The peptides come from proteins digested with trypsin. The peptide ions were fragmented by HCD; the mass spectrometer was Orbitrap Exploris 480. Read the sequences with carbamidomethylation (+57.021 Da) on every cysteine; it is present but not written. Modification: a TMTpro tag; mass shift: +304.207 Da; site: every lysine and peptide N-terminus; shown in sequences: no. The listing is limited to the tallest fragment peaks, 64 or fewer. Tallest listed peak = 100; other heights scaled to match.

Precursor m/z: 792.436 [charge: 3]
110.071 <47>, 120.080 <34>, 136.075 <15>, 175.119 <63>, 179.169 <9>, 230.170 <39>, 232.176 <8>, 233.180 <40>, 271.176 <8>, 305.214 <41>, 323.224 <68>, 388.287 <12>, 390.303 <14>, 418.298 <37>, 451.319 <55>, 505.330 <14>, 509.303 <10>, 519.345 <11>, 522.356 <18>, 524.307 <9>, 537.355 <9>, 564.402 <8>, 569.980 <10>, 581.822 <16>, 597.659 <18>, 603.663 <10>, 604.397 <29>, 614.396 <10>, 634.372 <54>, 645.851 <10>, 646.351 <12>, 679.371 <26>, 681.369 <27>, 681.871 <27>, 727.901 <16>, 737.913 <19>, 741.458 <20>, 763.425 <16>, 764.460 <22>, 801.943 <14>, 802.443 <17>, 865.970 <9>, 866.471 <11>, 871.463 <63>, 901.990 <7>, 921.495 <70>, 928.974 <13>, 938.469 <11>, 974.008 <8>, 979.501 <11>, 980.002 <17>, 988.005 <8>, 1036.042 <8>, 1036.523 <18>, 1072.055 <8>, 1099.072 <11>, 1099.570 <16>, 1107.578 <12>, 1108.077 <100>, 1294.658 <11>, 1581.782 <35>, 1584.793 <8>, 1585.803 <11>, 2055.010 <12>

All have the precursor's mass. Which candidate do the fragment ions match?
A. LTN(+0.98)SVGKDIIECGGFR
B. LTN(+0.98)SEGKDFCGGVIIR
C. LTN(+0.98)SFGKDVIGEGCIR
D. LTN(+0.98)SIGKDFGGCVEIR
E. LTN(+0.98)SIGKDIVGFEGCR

B
b and y ions matched to peaks: 7 for A, 14 for B, 7 for C, 7 for D and 7 for E.

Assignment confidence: 99%
What each peak is: 120.080 = imm(F) | 175.119 = y1 | 271.176 = y2-NH3 | 305.214 = cleaved tag | 390.303 = a1 | 418.298 = b1 | 519.345 = b2 | 614.396 = y6 | 634.372 = b3 | 727.901 = b8^2 | 763.425 = y11^2 | 871.463 = y13^2 | 921.495 = y8 | 928.974 = y14^2 | 938.469 = b12^2 | 979.501 = y15^2 | 980.002 = y15^2 M+1 | 988.005 = b13^2 | 1036.042 = b14-NH3^2 | 1036.523 = y9